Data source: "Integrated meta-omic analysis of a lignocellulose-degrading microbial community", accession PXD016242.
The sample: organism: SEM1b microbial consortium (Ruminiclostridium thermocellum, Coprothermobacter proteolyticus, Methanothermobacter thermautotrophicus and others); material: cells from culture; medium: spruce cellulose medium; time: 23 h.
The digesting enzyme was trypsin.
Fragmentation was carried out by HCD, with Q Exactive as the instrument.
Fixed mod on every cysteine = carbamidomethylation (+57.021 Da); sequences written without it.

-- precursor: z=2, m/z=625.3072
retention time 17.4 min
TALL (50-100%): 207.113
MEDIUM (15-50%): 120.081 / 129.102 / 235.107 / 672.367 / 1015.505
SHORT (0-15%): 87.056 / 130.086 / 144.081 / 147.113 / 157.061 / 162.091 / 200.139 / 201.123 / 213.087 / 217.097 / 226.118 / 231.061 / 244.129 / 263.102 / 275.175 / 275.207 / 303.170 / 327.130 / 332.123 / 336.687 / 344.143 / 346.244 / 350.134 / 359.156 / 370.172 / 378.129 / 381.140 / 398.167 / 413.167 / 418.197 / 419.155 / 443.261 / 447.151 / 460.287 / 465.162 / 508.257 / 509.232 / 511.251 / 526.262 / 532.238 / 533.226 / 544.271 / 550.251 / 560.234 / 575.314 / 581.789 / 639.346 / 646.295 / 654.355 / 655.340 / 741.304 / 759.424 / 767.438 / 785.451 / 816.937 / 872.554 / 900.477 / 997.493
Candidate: SFDDLPDNAKK
P(correct): 99%
PTMs: none; Calculated monoisotopic mass: 1248.5986 Da; Precursor error: +1.0 ppm; Explained intensity: 88%; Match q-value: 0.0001; Source protein: Adenylosuccinate synthetase (purA, A3DK09); Organism: Acetivibrio thermocellus; Observed mass: 1248.600 Da; Order taken from the database: none
Peak labels:
m/z 87.06: immonium N
m/z 120.08: immonium F
m/z 129.10: y1-H2O
m/z 130.09: y1-NH3
m/z 147.11: y1
m/z 200.14: int(AK)
m/z 207.11: a2
m/z 213.09: int(PD)
m/z 217.10: b2-H2O
m/z 231.06: int(DD)
m/z 235.11: b2
m/z 263.10: int(FD)
m/z 275.21: y2
m/z 327.13: int(PDN)
m/z 332.12: b3-H2O
m/z 336.69: y6++
m/z 344.14: int(DDL)
m/z 346.24: y3
m/z 350.13: b3
m/z 378.13: int(FDD)
m/z 398.17: int(PDNA)
m/z 443.26: y4-NH3
m/z 447.15: b4-H2O
m/z 460.29: y4
m/z 465.16: b4
m/z 508.26: y9++
m/z 526.26: int(PDNAK)
m/z 560.23: b5-H2O
m/z 575.31: y5
m/z 581.79: y10++
m/z 654.36: y6-H2O
m/z 655.34: y6-NH3
m/z 672.37: y6
m/z 767.44: y7-H2O
m/z 785.45: y7
m/z 900.48: y8
m/z 997.49: y9-H2O
m/z 1015.51: y9